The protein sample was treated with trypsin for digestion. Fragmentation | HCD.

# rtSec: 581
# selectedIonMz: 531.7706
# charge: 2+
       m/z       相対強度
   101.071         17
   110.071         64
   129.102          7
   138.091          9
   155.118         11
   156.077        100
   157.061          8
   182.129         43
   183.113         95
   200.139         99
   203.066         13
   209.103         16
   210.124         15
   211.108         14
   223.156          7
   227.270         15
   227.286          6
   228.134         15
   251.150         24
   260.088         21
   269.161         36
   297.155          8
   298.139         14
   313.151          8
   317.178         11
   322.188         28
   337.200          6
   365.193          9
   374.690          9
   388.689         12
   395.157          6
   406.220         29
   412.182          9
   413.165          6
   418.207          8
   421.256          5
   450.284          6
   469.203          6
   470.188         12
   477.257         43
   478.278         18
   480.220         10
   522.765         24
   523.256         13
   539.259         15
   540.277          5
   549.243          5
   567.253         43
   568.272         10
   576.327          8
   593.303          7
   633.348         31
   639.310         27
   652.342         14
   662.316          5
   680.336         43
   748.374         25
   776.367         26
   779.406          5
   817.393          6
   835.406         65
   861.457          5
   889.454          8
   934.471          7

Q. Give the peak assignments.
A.
101.071  a1
110.071  imm. H
156.077  y1
200.139  a2
203.066  int(SD)
209.103  int(AH)
210.124  b2-H2O
211.108  b2-NH3
228.134  b2
251.150  y2-H2O
260.088  int(SDG)
269.161  y2
297.155  b3-H2O
298.139  b3-NH3
317.178  y6(2+)
322.188  int(AHI)
365.193  int(GVAH)
374.690  y7(2+)
388.689  b8-H2O(2+)
406.220  y3
412.182  b4-H2O
413.165  b4-NH3
418.207  y8(2+)
421.256  int(VAHI)
469.203  b5-H2O
470.188  b5-NH3
477.257  y4
522.765  parent-H2O(2+)
523.256  parent-NH3(2+)
568.272  b6-H2O
576.327  y5
633.348  y6
639.310  b7-H2O
748.374  y7
776.367  b8-H2O
817.393  y8-H2O
835.406  y8
889.454  b9-H2O
934.471  y9

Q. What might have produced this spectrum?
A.
#1 QVSDGVAHIH	very strong, 99%

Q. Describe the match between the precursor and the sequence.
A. The m/z should be 531.7700 in theory, so the error is +1.2 ppm.